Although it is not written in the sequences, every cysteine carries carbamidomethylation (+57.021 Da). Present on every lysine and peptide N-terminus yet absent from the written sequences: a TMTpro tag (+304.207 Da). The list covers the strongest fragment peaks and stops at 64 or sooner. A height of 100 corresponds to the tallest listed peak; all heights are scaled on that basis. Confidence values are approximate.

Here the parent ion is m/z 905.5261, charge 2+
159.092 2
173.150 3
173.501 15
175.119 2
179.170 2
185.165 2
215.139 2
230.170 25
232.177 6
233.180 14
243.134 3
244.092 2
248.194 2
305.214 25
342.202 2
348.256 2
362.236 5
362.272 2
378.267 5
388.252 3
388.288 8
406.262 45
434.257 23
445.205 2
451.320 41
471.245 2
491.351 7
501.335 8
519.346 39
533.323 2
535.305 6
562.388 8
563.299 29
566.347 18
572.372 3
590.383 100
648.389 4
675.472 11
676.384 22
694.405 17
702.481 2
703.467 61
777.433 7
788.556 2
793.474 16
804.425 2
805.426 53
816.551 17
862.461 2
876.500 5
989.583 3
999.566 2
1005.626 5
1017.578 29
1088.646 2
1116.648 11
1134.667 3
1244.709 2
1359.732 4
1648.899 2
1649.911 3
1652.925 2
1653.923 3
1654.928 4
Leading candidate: EELEVLVQDK
Confidence: high
Mods: only the fixed ones
Calculated mass: 1809.0381 Da
Error: -0.2 ppm
Cleavages seen: 8 of 9
Protein's organism: Rattus norvegicus
Precursor neutral mass: 1809.038 Da
Peak identities: 451.320 (y1); 566.347 (y2); 694.405 (y3); 793.474 (y4); 1005.626 (y6); 1134.667 (y7); 434.257 (b1); 563.299 (b2); 676.384 (b3); 805.426 (b4); 1017.578 (b6); 1116.648 (b7); 1244.709 (b8); 1359.732 (b9); 999.566 (b6-H2O); 406.262 (a1); 535.305 (a2); 648.389 (a3); 777.433 (a4); 989.583 (a6); 1088.646 (a7); 215.139 (internal-EL-CO); 243.134 (internal-EL); 244.092 (internal-QD); 342.202 (internal-LEV); 471.245 (internal-ELEV); 305.214 (cleaved tag)

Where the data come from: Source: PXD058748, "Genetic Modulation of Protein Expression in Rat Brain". The sample derives from Rattus norvegicus. Protein digestion was performed with trypsin. The fragmentation method was HCD, and the measurements were made on Orbitrap Fusion.